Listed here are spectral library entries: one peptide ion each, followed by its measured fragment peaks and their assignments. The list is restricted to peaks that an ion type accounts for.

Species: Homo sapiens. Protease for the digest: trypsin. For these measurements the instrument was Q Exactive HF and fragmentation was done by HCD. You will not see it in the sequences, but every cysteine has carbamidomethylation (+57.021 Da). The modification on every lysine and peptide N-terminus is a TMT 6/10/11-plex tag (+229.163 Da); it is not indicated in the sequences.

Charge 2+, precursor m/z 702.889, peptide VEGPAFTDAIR
1117.573/11 [b9];1076.536/17 [y10];1058.526/7 [y10-H2O];1046.536/37 [b8]
947.494/34 [y9];890.472/11 [y8];830.462/14 [b6];802.466/12 [a6]
683.392/52 [b5];655.397/13 [a5];515.303/25 [b3];458.281/35 [b2]
430.286/12 [a2];359.240/89 [y3];329.238/31 [b1];301.243/37 [a1]
288.119/6 [int. TDA];271.177/12 [y2-NH3];230.170/100 [intact tag];185.129/7 [int. AI]
175.119/69 [y1];158.092/20 [y1-NH3];157.134/14 [int. AI-CO];120.081/38 [Imm-F]
Probability: 0.99

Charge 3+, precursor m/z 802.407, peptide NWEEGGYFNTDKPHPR
1542.672/10 [b11];1065.483/11 [b7];1037.489/10 [a7];902.420/22 [b6]
863.541/24 [y5];845.399/6 [b5];788.376/12 [b4];659.335/21 [b3]
631.340/6 [a3];592.377/6 [int. KPH];530.293/11 [b2];506.284/27 [y4]
502.298/12 [a2];455.318/15 [int. KP];432.274/47 [y5 2+];344.213/34 [b1]
316.218/12 [a1];272.172/31 [y2];255.145/21 [y2-NH3];235.119/16 [int. PH]
230.170/100 [intact tag];175.119/18 [y1];159.092/11 [Imm-W];136.076/27 [Imm-Y]
120.081/18 [Imm-F];110.072/10 [Imm-H]
Probability: 0.99

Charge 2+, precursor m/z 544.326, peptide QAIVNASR
755.461/50 [b5];730.420/36 [y7];659.384/19 [y6];641.418/54 [b4]
546.299/16 [y5];542.350/97 [b3];514.355/16 [a3];447.231/11 [y4]
430.204/15 [y4-NH3];429.266/94 [b2];401.271/13 [a2];358.228/59 [b1]
333.188/10 [y3];330.233/33 [a1];316.161/12 [y3-NH3];245.124/25 [y2-NH3]
230.170/100 [intact tag];214.119/16 [int. VN];186.087/11 [int. NA];175.119/88 [y1]
158.092/47 [y1-NH3];112.087/18 [Imm-R-NH3]
Probability: 0.99

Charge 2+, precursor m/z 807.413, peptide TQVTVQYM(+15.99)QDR
1220.609/13 [y10-CH4SO 13C];1219.607/11 [y10-CH4SO];1091.548/12 [y9-CH4SO];992.480/20 [y8-CH4SO]
886.519/44 [b6];775.412/30 [p-CH4SO 2+];758.461/37 [b5];740.451/15 [b5-H2O]
730.466/11 [a5];659.393/63 [b4];641.382/20 [b4-H2O];558.345/39 [b3]
530.350/23 [a3];459.276/60 [b2];431.282/14 [a2];401.178/33 [y3-NH3]
331.217/39 [b1];303.223/22 [a1];230.170/95 [intact tag];175.119/100 [y1]
158.092/18 [y1-NH3];136.076/22 [Imm-Y]
Probability: 0.99

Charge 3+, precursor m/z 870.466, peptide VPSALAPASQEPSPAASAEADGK
1329.684/16 [y12];1145.599/17 [y10];977.510/18 [y8];906.472/35 [y7]
819.441/20 [y6];768.481/100 [b6];748.403/25 [y5];697.444/69 [b5]
669.449/12 [a5];619.361/34 [y4];584.360/48 [b4];548.324/23 [y3]
513.230/13 [int. PASQE];433.297/85 [y2];376.275/25 [y1];353.182/13 [int. PSPA]
329.238/64 [b1];301.243/27 [a1];256.129/23 [int. PSA];240.134/23 [int. APA]
238.118/21 [int. PSA-H2O];230.170/64 [intact tag];169.097/46 [int. AP];141.102/26 [int. AP-CO]
Probability: 0.99